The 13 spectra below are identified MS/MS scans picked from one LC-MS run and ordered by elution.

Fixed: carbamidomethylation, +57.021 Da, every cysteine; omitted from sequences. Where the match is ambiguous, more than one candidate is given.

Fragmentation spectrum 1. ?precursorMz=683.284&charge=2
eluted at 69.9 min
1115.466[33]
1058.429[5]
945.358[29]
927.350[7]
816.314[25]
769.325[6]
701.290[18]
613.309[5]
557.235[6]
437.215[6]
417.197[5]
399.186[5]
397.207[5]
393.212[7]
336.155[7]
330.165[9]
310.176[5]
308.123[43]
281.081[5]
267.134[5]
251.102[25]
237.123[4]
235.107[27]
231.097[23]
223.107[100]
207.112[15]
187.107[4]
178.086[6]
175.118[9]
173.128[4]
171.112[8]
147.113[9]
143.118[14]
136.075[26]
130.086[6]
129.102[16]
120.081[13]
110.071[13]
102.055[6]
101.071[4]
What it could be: {"SYGLEDGSCSYK": 0.99}
Modifications: only the fixed ones; Chemical formula: C57H84N14O23S; Organism: Homo sapiens
Peak annotations: 147.113 y1 +K, 310.176 y2 +Y, 397.207 y3 +S, 557.235 y4 +C, 701.290 y6 +GS, 816.314 y7 +D, 945.358 y8 +E, 1115.466 y10 +GL, 251.102 b2 +SY, 308.123 b3 +G, 129.102 y1-H2O, 130.086 y1-NH3, 927.350 y8-H2O, 223.107 a2, 143.118 internal-GL-CO, 171.112 internal-GL, 102.055 immonium E, 136.075 immonium Y

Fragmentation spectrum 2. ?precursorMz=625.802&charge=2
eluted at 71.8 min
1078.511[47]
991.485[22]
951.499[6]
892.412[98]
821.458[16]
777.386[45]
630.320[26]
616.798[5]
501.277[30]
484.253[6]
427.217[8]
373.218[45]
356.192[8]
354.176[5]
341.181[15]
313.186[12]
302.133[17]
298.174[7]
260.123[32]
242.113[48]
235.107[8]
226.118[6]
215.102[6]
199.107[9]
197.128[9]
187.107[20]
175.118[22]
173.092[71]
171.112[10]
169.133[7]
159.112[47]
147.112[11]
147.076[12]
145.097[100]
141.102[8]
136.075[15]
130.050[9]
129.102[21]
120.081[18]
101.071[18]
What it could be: {"TASVDFEQPTR": 0.99}
Modifications: none; Chemical formula: C53H83N15O20; Organism: Homo sapiens
Peak annotations: 175.118 y1 +R, 373.218 y3 +PT, 501.277 y4 +Q, 630.320 y5 +E, 777.386 y6 +F, 892.412 y7 +D, 991.485 y8 +V, 1078.511 y9 +S, 173.092 b2 +TA, 260.123 b3 +S, 356.192 y3-NH3, 484.253 y4-NH3, 242.113 b3-H2O, 341.181 b4-H2O, 145.097 a2, 616.798 precursor-H2O 2+, 159.112 internal-SV-CO, 171.112 internal-PT-CO, 187.107 internal-SV, 199.107 internal-PT, 215.102 internal-VD, 226.118 internal-QP, 302.133 internal-SVD, 101.071 immonium Q, 120.081 immonium F

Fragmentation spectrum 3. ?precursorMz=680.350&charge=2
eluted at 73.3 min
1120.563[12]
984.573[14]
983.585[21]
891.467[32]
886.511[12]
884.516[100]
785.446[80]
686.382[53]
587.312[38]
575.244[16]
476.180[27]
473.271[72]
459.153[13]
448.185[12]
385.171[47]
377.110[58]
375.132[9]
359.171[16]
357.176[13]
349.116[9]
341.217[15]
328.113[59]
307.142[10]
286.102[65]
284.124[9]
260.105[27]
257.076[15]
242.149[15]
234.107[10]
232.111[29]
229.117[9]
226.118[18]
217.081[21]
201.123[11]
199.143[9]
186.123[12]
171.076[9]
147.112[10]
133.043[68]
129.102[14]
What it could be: {"TDCVVVVNPQTK": 0.99}
Modifications: only the fixed ones; Chemical formula: C57H98N16O20S; Organism: Homo sapiens
Peak annotations: 147.112 y1 +K, 473.271 y4 +PQT, 587.312 y5 +N, 686.382 y6 +V, 785.446 y7 +V, 884.516 y8 +V, 983.585 y9 +V, 217.081 b2 +TD, 377.110 b3 +C, 476.180 b4 +V, 575.244 b5 +V, 129.102 y1-H2O, 349.116 a3, 448.185 a4, 199.143 internal-VV, 226.118 internal-PQ, 232.111 internal-CV-CO, 260.105 internal-CV, 359.171 internal-CVV, 375.132 internal-DCV, 133.043 immonium C(cam)

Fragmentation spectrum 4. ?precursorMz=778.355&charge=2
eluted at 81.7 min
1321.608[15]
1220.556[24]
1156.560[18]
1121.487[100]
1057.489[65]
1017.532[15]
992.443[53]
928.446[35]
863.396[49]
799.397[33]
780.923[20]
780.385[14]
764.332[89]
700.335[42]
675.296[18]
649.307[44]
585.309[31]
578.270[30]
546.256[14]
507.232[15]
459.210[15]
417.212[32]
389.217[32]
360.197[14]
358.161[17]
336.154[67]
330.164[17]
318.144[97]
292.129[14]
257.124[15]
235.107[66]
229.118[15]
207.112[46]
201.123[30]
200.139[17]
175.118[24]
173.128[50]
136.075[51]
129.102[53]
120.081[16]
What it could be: {"YATVEEVDAAM[Oxidation]NAR": 0.99}
Modifications: oxidation on M11; Chemical formula: C64H102N18O25S
Peak annotations: 175.118 y1 +R, 360.197 y3 +NA, 507.232 y4 +M[Oxidation], 578.270 y5 +A, 649.307 y6 +A, 764.332 y7 +D, 863.396 y8 +V, 992.443 y9 +E, 1121.487 y10 +E, 1220.556 y11 +V, 1321.608 y12 +T, 235.107 b2 +YA, 336.154 b3 +T, 585.309 y6-CH4SO, 700.335 y7-CH4SO, 799.397 y8-CH4SO, 928.446 y9-CH4SO, 1057.489 y10-CH4SO, 1156.560 y11-CH4SO, 318.144 b3-H2O, 417.212 b4-H2O, 546.256 b5-H2O, 675.296 b6-H2O, 207.112 a2, 173.128 internal-TV-CO, 201.123 internal-TV, 229.118 internal-VE, 330.164 internal-TVE, 358.161 internal-VEE, 459.210 internal-TVEE, 136.075 immonium Y

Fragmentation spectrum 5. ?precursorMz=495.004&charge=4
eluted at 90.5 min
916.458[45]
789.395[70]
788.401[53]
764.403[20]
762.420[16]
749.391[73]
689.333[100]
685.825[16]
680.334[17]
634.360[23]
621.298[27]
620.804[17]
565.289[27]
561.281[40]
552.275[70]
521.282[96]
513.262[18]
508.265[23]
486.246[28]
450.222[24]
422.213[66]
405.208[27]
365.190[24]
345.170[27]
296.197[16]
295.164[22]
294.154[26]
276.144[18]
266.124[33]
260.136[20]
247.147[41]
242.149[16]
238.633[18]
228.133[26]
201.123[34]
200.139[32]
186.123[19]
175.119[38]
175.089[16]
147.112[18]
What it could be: {"GVHQVPTENVQVHFTER": 0.99}
Modifications: none; Chemical formula: C86H133N27O27; Organism: Homo sapiens
Peak annotations: 175.119 y1 +R, 405.208 y3 +TE, 552.275 y4 +F, 689.333 y5 +H, 345.170 y5 2+, 788.401 y6 +V, 916.458 y7 +Q, 508.265 y8 2+ +V, 565.289 y9 2+ +N, 680.334 y11 2+ +TE, 486.246 y12 3+ +P, 294.154 b3 +GVH, 422.213 b4 +Q, 521.282 b5 +V, 450.222 y7-NH3 2+, 620.804 y10-H2O 2+, 621.298 y10-NH3 2+, 276.144 b3-H2O, 200.139 internal-QV-CO, 228.133 internal-QV, 266.124 internal-HQ, 365.190 internal-VHQ

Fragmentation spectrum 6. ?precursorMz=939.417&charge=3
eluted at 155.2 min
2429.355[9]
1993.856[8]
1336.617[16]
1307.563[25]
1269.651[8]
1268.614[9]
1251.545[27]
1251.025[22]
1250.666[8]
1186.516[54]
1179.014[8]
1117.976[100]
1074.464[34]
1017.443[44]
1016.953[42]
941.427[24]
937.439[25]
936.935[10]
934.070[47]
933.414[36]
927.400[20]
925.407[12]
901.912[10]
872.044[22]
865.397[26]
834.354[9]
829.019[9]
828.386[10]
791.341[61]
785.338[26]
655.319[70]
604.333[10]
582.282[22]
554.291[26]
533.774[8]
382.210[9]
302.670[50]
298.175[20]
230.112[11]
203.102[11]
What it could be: {"TTLEHSDCAFMVDNEAIYDICRR": 0.90}
Modifications: only the fixed ones; Chemical formula: C117H182N34O41S3
Peak annotations: 604.333 y4, 302.670 y4 2+, 533.774 y8 2+, 655.319 y10 2+ +NE, 936.935 y15 2+, 1016.953 y16 2+ +C, 1074.464 y17 2+ +D, 1117.976 y18 2+ +S, 1186.516 y19 2+ +H, 1251.025 y20 2+ +E, 834.354 y20 3+, 1307.563 y21 2+ +L, 203.102 b2 +TT, 582.282 b5 +LEH, 865.397 y6-NH3, 298.175 b3-H2O, 554.291 a5, 933.414 precursor-H2O 3+

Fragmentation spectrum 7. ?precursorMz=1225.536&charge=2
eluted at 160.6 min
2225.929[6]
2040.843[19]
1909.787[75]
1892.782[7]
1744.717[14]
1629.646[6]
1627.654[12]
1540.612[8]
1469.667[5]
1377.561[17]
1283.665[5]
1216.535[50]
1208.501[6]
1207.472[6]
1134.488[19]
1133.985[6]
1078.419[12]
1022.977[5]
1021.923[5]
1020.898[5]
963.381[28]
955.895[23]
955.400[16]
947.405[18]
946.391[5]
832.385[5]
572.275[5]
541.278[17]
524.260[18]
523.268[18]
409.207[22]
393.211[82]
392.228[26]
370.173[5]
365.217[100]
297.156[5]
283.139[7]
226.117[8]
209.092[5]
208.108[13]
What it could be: {"QPAIMPGQSYGLEDGSCSYKDF": 0.99}
Modifications: only the fixed ones; Chemical formula: C106H156N26O37S2; Organism: Homo sapiens
Peak annotations: 409.207 y3 +KDF, 572.275 y4 +Y, 963.381 y8, 1078.419 y9 +D, 1207.472 y10 +E, 1377.561 y12 +GL, 1540.612 y13 +Y, 1627.654 y14 +S, 1909.787 y17 +PGQ, 955.400 y17 2+, 2040.843 y18 +M, 226.117 b2 +QP, 297.156 b3 +A, 541.278 b5 +IM, 1892.782 y17-NH3, 946.391 y17-H2O 2+, 208.108 b2-H2O, 209.092 b2-NH3, 392.228 b4-H2O, 393.211 b4-NH3, 523.268 b5-H2O, 524.260 b5-NH3, 1469.667 b14-H2O, 1133.985 b21-H2O 2+, 1134.488 b21-NH3 2+, 1216.535 precursor-H2O 2+, 283.139 internal-PGQ, 370.173 internal-PGQS, 955.895 y17 2+ 13C

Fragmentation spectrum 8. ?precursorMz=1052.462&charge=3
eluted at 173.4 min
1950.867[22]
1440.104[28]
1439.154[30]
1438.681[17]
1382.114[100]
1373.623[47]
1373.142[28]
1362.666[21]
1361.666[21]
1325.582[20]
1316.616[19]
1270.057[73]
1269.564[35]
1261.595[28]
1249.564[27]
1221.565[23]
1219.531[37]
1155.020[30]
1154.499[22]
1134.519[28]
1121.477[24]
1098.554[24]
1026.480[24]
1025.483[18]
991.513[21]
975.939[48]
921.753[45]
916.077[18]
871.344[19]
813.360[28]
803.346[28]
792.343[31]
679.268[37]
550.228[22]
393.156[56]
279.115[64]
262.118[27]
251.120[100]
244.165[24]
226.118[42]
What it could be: {"MFNPQTEEEVGWDTEIKDDVIEECNK": 0.90}
Modifications: only the fixed ones; Chemical formula: C134H203N33O51S2; Organism: Homo sapiens
Peak annotations: 550.228 y4, 679.268 y5 +E, 792.343 y6 +I, 1121.477 y9 +DDV, 1249.564 y10 +K, 1362.666 y11 +I, 1950.867 y16, 975.939 y16 2+, 1025.483 y17 2+ +V, 1154.499 y19 2+ +EE, 1269.564 y21 2+ +TE, 1382.114 y23 2+ +PQ, 1439.154 y24 2+ +N, 279.115 b2 +MF, 393.156 b3 +N, 1373.623 y23-NH3 2+, 251.120 a2, 226.118 internal-PQ, 262.118 internal-FN, 1270.057 y21 2+ 13C

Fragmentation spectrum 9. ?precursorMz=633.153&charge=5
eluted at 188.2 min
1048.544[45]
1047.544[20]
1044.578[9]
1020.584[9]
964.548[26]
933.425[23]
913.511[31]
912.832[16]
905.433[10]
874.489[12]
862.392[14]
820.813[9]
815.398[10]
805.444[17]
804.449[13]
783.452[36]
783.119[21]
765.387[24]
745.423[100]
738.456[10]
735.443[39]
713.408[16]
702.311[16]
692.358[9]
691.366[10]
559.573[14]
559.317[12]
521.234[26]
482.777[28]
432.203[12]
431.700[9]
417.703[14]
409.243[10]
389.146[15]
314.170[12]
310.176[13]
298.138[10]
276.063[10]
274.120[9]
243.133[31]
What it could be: {"LEALDCILPPTRPTDKPLRLPLQDVYK": 0.90}
Modifications: only the fixed ones; Chemical formula: C143H237N37O41S
Peak annotations: 310.176 y2 +YK, 409.243 y3 +V, 735.443 y12 2+, 1020.584 y17 2+, 745.423 y19 3+ +PP, 783.119 y20 3+ +L, 820.813 y21 3+ +I, 243.133 b2 +LE, 314.170 b3 +A, 702.311 b6 +LDC, 815.398 b7 +I, 389.146 internal-LDC, 783.452 y20 3+ 13C

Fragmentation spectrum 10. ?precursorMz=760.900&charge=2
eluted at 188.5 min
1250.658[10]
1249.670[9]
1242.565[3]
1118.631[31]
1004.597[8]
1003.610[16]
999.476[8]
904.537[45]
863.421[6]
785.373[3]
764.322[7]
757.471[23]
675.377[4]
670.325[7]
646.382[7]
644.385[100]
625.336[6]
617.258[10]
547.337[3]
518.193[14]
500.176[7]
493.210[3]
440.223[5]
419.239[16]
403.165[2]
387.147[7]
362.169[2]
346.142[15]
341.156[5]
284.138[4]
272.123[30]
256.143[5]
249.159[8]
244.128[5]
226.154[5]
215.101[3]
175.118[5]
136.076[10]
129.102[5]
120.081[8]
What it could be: {"GDVMDVFIPKPFR": 0.99}
Modifications: none; Chemical formula: C71H109N17O18S; Organism: Homo sapiens
Peak annotations: 175.118 y1 +R, 419.239 y3 +PF, 547.337 y4 +K, 644.385 y5 +P, 757.471 y6 +I, 904.537 y7 +F, 1003.610 y8 +V, 1118.631 y9 +D, 1249.670 y10 +M, 625.336 y10 2+, 272.123 b3 +GDV, 403.165 b4 +M, 518.193 b5 +D, 617.258 b6 +V, 764.322 b7 +F, 500.176 b5-H2O, 244.128 a3, 215.101 internal-DV, 226.154 internal-PK, 346.142 internal-DVM, 362.169 internal-DVF, 493.210 internal-MDVF, 120.081 immonium F

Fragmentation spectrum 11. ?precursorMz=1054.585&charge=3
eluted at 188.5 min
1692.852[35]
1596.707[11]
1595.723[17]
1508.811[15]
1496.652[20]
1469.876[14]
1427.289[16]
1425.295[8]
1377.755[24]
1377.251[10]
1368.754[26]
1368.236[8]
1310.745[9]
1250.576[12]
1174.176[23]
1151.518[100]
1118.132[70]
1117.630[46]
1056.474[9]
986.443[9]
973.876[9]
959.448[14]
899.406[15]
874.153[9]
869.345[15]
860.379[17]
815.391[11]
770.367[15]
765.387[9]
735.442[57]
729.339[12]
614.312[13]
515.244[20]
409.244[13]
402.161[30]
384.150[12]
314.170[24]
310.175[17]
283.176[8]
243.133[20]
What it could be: {"LEALDCILPPTRPTDKPLRLPLQDVYK": 0.90}
Modifications: only the fixed ones; Chemical formula: C143H237N37O41S
Peak annotations: 310.175 y2 +YK, 409.244 y3 +V, 1469.876 y12, 735.442 y12 2+, 1117.630 y19 2+, 1174.176 y20 2+ +L, 1310.745 y22 2+ +CI, 1368.236 y23 2+ +D, 973.876 y25 3+ +AL, 243.133 b2 +LE, 314.170 b3 +A, 815.391 b7, 1692.852 b15, 1377.251 b24 2+, 1118.132 y19 2+ 13C, 1377.755 b24 2+ 13C
Probably co-isolated: SGDAAIVDMVPGKPMCVESF, 2+, precursor 1055.48. Ions: 402.161 b5, 515.244 b6, 614.312 b7, 729.339 b8, 860.379 b9, 869.345 y7, 959.448 b10, 1151.518 y10, 1496.652 y13, 1595.723 y14

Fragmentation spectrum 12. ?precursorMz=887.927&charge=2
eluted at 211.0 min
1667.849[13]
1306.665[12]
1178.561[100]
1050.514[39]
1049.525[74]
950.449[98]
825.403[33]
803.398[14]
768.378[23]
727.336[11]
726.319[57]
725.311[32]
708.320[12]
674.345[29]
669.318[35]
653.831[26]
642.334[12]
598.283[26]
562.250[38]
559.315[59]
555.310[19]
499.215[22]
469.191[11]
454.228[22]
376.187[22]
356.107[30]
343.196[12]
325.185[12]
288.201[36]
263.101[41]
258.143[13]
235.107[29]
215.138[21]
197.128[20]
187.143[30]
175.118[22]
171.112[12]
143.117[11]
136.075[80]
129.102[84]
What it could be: {"[Gln->pyro-Glu]-QDELKEVFEDAAEIR": 0.99}
Modifications: cyclisation to pyroglutamate on the N-terminus; Chemical formula: C77H119N19O29; Organism: Homo sapiens
Peak annotations: 175.118 y1 +R, 288.201 y2 +I, 559.315 y5 +AAE, 674.345 y6 +D, 803.398 y7 +E, 950.449 y8 +F, 1049.525 y9 +V, 1178.561 y10 +E, 1306.665 y11 +K, 653.831 y11 2+, 356.107 b3 +[Gln->pyro-Glu]-QDE, 469.191 b4 +L, 726.319 b6 +KE, 825.403 b7 +V, 708.320 b6-H2O, 258.143 internal-KE, 376.187 internal-EVF

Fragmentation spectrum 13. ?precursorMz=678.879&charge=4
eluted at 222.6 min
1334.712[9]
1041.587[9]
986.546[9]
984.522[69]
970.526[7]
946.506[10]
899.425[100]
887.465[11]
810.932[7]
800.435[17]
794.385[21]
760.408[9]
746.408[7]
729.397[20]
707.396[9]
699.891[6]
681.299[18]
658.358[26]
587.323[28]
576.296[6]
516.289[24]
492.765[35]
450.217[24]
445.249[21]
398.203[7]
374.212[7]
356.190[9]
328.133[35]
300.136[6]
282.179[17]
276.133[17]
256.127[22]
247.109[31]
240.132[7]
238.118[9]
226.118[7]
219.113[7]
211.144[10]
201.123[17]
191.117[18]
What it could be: {"AFGLSVPNVHGALAPLAIPSAAAAAAAAGR": 0.90}
Modifications: none; Chemical formula: C122H198N36O34
Peak annotations: 374.212 y4, 445.249 y5 +A, 516.289 y6 +A, 587.323 y7 +A, 658.358 y8 +A, 729.397 y9 +A, 800.435 y10 +A, 887.465 y11 +S, 984.522 y12 +P, 492.765 y12 2+, 746.408 y25 3+, 219.113 b2 +AF, 276.133 b3 +G, 1334.712 b14, 191.117 a2, 201.123 internal-LS, 211.144 internal-PL, 238.118 internal-PSA-H2O, 256.127 internal-PSA, 282.179 internal-LAP, 398.203 internal-SVPN

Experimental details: The sample material stems from Homo sapiens. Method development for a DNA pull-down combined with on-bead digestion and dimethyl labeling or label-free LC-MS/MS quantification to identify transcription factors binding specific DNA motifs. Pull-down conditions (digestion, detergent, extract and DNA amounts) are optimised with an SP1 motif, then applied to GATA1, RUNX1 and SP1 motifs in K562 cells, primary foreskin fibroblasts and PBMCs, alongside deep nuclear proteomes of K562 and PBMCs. Experimental condition: strain: K562; treatment: none (nuclear proteome); extract: nuclear extract, FASP digest; method: label-free, UPS2 spike-in. For these spectra the fragmentation method was HCD.